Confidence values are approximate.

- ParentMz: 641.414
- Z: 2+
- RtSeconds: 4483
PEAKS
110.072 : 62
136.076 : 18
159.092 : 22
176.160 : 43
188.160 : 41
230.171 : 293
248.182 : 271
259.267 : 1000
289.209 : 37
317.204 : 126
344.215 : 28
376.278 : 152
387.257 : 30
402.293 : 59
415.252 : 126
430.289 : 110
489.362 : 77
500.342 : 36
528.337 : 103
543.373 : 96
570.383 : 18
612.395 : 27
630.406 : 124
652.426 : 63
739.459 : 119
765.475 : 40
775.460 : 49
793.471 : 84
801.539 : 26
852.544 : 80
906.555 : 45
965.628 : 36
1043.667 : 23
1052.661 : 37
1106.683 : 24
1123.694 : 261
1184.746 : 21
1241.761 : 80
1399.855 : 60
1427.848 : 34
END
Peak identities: 136.08 is imm. Y | 230.17 is intact tag | 289.21 is a1+ | 317.20 is b1+ | 376.28 is y1+ | 402.29 is a2+ | 430.29 is b2+ | 489.36 is y2+ | 543.37 is b3+ | 612.40 is b4-H2O+ | 630.41 is b4+ | 652.43 is y3+ | 739.46 is y4+ | 765.48 is a5+ | 775.46 is b5-H2O+ | 793.47 is b5+ | 852.54 is y5+ | 906.56 is b6+ | 965.63 is y6+
Candidate peptides:
1. [TMT6plex]-SILSYIK[TMT6plex]	near certain
PTMs: a TMT 6/10/11-plex tag on the N-terminus and a TMT 6/10/11-plex tag on K7 | Chemical formula: C55[13C]8H106N10[15N]2O15 | Intensity explained: 41% | Cleavages seen: 6 of 6 | Protein: Uncharacterized HTH-type transcriptional regulator YhgD (yhgD, P32398) | Residues: 123-129 | Measured neutral mass: 1280.813 Da | Stretches of unproven order: none

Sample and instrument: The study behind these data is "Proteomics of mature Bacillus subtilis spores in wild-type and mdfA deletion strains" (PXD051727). Sample organism: Bacillus subtilis PY79. Sample conditions: strain: PY79; material: mature spores; extract: high pH reversed-phase peptide fraction; fraction: 8. Proteins were digested with trypsin. Mass spectrometer: Orbitrap Fusion.